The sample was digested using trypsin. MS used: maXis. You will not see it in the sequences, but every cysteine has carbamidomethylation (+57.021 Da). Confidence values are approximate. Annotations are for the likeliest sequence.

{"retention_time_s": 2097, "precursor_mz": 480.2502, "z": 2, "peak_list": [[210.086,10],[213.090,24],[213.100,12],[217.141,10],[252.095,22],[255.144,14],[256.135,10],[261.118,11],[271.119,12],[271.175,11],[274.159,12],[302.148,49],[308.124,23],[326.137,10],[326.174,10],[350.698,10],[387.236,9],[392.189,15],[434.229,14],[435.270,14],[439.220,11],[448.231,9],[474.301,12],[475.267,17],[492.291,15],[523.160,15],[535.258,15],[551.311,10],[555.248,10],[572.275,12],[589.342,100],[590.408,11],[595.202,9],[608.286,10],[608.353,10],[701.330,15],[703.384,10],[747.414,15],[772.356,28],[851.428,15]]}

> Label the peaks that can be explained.
213.090 b2
252.095 b3-H2O
271.175 y2-NH3
302.148 int. PGF
435.270 y3
475.267 y4-NH3
492.291 y4
589.342 y5
747.414 y7

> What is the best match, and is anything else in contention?
DPGTPGFLR, probability 0.99

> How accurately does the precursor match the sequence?
The mass error is -1.4 ppm, as the calculated m/z is 480.2509.

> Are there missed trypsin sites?
No.

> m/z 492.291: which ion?
The annotation at m/z 492.291 is y4, which stands for the last 4 residues (GFLR), charge 1+.

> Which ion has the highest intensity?
m/z 589.342 is assigned as y5, that is, the last 5 residues (PGFLR), charge 1+.